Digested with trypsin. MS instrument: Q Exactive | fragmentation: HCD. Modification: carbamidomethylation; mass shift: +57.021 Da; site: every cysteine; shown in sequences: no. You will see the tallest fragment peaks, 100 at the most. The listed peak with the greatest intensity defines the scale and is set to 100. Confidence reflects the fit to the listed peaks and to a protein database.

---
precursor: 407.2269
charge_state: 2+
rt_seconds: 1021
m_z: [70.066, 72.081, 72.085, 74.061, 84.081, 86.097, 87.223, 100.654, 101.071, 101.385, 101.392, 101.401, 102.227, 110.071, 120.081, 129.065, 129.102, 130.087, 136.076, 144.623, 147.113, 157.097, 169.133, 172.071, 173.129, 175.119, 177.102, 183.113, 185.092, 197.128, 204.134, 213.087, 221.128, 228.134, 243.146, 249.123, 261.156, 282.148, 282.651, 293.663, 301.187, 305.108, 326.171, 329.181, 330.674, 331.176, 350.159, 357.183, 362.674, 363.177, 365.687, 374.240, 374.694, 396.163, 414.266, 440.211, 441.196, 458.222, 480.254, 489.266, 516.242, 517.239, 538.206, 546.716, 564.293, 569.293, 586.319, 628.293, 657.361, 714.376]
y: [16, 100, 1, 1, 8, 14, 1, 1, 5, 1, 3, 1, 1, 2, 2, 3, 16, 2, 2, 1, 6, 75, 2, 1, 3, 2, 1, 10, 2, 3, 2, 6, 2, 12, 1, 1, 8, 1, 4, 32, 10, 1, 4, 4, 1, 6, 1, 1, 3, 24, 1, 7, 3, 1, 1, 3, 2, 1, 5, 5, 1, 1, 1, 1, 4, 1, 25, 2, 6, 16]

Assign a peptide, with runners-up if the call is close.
{"VGAPDLNK": "99%"}

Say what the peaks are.
147.11 = y1 | 261.16 = y2 | 374.24 = y3 | 489.27 = y4 | 586.32 = y5 | 293.66 = y5 2+ | 657.36 = y6 | 329.18 = y6 2+ | 714.38 = y7 | 157.10 = b2 | 228.13 = b3 | 440.21 = b5 | 130.09 = y1-NH3 | 243.15 = y2-H2O | 569.29 = y5-NH3 | 129.10 = a2 | 101.07 = int GA-CO | 129.07 = int GA | 185.09 = int PD-CO | 213.09 = int PD | 326.17 = int PDL | 70.07 = imm. P | 72.08 = imm. V | 84.08 = imm. K-NH3 | 86.10 = imm. L/I

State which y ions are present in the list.
y1, y2, y3, y4, y5, y6 and y7.

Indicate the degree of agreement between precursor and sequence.
We calculate m/z 407.2269, so the error is 0.0 ppm.

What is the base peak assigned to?
Ion imm. V is the peak at m/z 72.081: the immonium ion of valine.

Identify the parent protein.
acetyl-CoA C-acyltransferase (PSYICH_LOCUS14316, A0A9P0DD85), residues 405 to 412.